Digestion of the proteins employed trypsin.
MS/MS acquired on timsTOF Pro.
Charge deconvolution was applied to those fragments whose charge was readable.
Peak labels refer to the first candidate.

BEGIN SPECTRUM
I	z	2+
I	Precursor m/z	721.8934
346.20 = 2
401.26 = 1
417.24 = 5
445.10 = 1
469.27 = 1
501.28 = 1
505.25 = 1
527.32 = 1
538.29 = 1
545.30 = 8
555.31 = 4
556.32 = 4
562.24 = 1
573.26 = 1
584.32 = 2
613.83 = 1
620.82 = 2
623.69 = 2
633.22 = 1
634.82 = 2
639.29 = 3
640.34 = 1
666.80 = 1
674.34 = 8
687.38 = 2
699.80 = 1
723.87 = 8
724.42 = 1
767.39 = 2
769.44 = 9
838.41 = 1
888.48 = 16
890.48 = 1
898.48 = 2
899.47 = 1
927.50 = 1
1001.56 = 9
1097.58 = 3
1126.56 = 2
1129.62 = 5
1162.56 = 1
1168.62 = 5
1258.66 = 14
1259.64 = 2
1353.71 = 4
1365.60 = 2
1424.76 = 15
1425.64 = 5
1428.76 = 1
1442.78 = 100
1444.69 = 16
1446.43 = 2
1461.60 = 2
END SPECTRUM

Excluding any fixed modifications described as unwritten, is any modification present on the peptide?
Yes, it has hydroxyisobutyrylation on K6.

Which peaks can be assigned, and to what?
y4 (346.20), y5 (417.24), y9^2 (501.28), a5 (527.32), b5-NH3 (538.29), y6 (545.30), b5 (555.31), y10-H2O^2 (556.32), y11-H2O^2 (620.82), y7 (674.34), b6 (769.44), y8 (888.48), b7 (898.48), y9 (1001.56), b9 (1097.58), y10 (1129.62), b10 (1168.62), y11 (1258.66), precursor (1442.78)

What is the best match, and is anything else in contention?
  AIEQLK[hydroxyisobutyryl]EQAAAGK (0.90)

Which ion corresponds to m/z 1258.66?
m/z 1258.66 corresponds to y11, i.e. the last 11 residues (EQLKEQAAAGK), charge 1+.

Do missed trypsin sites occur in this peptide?
None.

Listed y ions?
y4, y5, y6, y7, y8, y9, y10 and y11.